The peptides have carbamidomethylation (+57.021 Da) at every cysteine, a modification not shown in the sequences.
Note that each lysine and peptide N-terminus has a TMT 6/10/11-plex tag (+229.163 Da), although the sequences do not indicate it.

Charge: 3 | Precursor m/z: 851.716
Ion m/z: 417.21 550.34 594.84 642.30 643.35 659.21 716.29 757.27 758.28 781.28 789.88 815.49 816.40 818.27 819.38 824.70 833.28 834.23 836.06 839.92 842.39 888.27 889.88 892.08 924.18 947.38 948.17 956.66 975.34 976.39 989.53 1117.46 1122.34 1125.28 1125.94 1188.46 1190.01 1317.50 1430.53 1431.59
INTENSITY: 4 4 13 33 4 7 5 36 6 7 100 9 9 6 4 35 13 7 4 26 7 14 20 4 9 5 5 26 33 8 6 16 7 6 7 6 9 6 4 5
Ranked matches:
1. TENDENGQAENFSMDPQLER (confidence 0.99)
Modified residues: only the fixed ones; Calculated mass: 2552.1288 Da; Explained intensity: 75%; Protein: Dynamin-3 (Dnm3, Q8BZ98); Species: Mus musculus; Measured neutral mass: 2552.126 Da
Peak identities: 417.21 = y3 +LER, 642.30 = y5 +PQ, 757.27 = y6 +D, 888.27 = y7 +M, 975.34 = y8 +S, 1122.34 = y9 +F, 818.27 = b5, 1117.46 = b8 +NGQ, 1188.46 = b9 +A, 594.84 = b9^2, 1317.50 = b10 +E, 659.21 = b10^2, 1431.59 = b11 +N, 716.29 = b11^2, 789.88 = b12^2 +F, 833.28 = b13^2 +S, 956.66 = b15^2 +MD, 1125.94 = b18^2 +PQL, 1190.01 = b19^2 +E, 889.88 = b14-H2O^2, 947.38 = b15-H2O^2, 924.18 = y16-H2O^2 or y16-NH3^2, 643.35 = y5 M+1, 758.28 = y6 M+1, 819.38 = b5 M+1, 976.39 = y8 M+1

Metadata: The sample was taken from Mus musculus. Enzyme used for proteolysis: trypsin. Spectra were acquired by CID fragmentation. The fragment scans are low resolution (about ±0.5 m/z).